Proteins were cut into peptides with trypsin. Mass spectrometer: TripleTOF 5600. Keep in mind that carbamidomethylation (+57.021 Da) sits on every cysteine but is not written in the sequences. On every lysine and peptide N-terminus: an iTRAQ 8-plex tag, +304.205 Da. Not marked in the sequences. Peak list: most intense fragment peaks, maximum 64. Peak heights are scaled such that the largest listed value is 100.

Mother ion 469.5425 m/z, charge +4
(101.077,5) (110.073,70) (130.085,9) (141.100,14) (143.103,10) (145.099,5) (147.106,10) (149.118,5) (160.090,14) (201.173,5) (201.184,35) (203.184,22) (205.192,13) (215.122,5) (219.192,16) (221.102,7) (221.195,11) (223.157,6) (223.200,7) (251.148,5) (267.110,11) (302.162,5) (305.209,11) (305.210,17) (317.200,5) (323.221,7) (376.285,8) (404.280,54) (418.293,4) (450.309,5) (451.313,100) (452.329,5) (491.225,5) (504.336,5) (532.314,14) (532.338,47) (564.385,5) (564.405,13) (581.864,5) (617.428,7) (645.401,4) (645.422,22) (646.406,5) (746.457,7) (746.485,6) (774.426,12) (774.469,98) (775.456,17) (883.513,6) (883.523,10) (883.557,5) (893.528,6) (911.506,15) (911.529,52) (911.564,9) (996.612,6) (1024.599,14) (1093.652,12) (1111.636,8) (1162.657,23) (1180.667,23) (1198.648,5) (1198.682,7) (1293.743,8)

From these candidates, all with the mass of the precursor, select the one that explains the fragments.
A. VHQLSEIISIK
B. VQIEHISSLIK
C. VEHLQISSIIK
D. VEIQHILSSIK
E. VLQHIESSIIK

B fits best.

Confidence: very high, 99%
Fragment assignments:
m/z 110.07: imm H
m/z 251.15: HI internal
m/z 267.11: EH internal
m/z 305.21: tag ion
m/z 376.29: a1
m/z 404.28: b1
m/z 451.31: y1
m/z 504.34: a2
m/z 532.34: b2
m/z 564.41: y2
m/z 617.43: a3
m/z 645.42: b3
m/z 774.47: b4
m/z 883.52: a5
m/z 893.53: b5-H2O
m/z 911.53: b5
m/z 996.61: a6
m/z 1024.60: b6
m/z 1093.65: b7-H2O
m/z 1111.64: b7
m/z 1180.67: b8-H2O
m/z 1198.68: b8
m/z 1293.74: b9-H2O